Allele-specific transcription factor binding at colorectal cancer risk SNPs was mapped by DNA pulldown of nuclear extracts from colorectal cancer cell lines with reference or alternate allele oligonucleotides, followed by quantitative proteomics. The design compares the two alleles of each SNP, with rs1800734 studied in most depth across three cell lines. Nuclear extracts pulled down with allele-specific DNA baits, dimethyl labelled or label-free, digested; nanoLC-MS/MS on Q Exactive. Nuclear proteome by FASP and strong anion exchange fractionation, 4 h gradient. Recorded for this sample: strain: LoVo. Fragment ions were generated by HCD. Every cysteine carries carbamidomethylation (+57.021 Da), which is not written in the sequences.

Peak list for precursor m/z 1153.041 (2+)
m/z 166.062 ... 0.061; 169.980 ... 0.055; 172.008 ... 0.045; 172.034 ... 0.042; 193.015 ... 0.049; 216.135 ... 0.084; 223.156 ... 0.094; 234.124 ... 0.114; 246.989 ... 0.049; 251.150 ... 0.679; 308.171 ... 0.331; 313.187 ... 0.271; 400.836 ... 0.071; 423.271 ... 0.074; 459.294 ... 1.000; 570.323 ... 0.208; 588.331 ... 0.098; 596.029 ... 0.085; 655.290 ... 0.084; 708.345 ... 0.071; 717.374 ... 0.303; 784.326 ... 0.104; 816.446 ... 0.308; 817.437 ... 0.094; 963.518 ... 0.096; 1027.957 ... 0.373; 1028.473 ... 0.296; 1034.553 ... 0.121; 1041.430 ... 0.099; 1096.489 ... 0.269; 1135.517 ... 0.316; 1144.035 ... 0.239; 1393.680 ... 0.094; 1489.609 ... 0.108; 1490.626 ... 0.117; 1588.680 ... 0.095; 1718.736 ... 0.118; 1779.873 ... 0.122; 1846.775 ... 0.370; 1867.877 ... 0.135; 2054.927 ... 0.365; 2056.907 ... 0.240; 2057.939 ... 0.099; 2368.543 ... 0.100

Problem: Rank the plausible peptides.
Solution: LHGMSEEQETEAFVEEPSKK
Certainty: 99%

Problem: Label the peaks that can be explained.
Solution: 459.294 = y4, 588.331 = y5, 717.374 = y6, 816.446 = y7, 963.518 = y8, 1034.553 = y9, 1393.680 = y12, 2054.927 = y18, 1027.957 = y18(2+), 1096.489 = y19(2+), 251.150 = b2, 308.171 = b3, 655.290 = b6, 784.326 = b7, 1041.430 = b9, 1489.609 = b13, 1588.680 = b14, 1846.775 = b16, 570.323 = y5-H2O, 223.156 = a2, 1144.035 = p-H2O(2+), 216.135 = internal SK, 313.187 = internal PSK, 1490.626 = b13 13C

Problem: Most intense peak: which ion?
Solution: The peak at m/z 459.294 comes from y4, that is, the last 4 residues (PSKK), charge 1+.

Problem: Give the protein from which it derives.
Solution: U2 snRNP-associated SURP motif-containing protein (U2SURP, O15042), residues 512 to 531.

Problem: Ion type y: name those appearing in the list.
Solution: y4, y5, y6, y7, y8, y9, y12, y18 and y19.